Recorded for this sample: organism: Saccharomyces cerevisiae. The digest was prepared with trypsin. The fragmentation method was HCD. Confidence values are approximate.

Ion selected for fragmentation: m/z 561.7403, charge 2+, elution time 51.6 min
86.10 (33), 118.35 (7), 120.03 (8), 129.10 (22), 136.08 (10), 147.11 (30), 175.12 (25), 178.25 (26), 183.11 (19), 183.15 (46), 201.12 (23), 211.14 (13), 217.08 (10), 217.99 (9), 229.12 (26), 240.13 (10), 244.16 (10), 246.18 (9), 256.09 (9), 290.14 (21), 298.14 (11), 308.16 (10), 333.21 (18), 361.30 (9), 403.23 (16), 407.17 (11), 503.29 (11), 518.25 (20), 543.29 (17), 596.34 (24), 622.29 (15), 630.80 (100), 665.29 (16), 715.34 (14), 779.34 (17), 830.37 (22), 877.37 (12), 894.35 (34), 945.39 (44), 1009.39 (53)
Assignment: IDDNM(+15.99)DLDR - 0.99
Mods: oxidation on M5
Molecular formula: C43H71N13O20S
Precursor error: +0.1 ppm
Explained intensity: 41%
Cleavages seen: 8 of 8
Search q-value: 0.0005
Neutral mass: 1121.466 Da
Matched peaks: 1009.39 = y8, 945.39 = y8-CH4SO, 894.35 = y7, 86.10 = imm L/I, 229.12 = b2, 175.12 = y1, 201.12 = a2, 290.14 = y2, 518.25 = y4, 779.34 = y6, 665.29 = y5, 403.23 = y3, 715.34 = y6-CH4SO